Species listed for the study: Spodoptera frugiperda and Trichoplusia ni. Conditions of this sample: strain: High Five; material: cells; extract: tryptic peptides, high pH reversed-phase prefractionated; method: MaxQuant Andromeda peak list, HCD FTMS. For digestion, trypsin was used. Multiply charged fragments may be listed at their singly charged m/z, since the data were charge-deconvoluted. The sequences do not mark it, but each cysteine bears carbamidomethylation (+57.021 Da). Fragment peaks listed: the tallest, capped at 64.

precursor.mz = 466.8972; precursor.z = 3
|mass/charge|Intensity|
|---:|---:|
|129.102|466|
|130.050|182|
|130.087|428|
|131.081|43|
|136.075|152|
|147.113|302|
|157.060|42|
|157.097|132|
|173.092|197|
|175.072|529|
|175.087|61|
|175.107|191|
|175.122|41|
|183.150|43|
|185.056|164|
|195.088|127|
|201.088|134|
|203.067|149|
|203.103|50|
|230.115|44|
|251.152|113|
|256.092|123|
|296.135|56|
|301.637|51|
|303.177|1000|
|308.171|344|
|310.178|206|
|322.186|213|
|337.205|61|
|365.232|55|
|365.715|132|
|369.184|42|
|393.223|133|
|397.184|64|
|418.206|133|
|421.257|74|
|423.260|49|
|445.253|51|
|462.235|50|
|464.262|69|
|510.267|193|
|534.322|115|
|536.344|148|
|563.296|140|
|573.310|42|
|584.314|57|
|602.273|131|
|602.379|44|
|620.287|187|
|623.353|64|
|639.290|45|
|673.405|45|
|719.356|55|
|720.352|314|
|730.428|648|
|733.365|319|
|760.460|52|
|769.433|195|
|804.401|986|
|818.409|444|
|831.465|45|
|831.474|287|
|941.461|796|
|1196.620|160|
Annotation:
175.122,y1
303.177,y2
418.206,y3
733.365,y5
804.401,y6
941.461,y7
563.296,y9++
1196.620,y10
203.067,b2
602.273,y4-H2O
301.637,y4-H2O++
185.056,b2-H2O
256.092,b3-H2O
175.072,a2
230.115,internal-SAA
251.152,internal-LH
322.186,internal-ALH
393.223,internal-AALH
Candidate sequences:
- DSAALHALW(+15.99)DQR (moderate)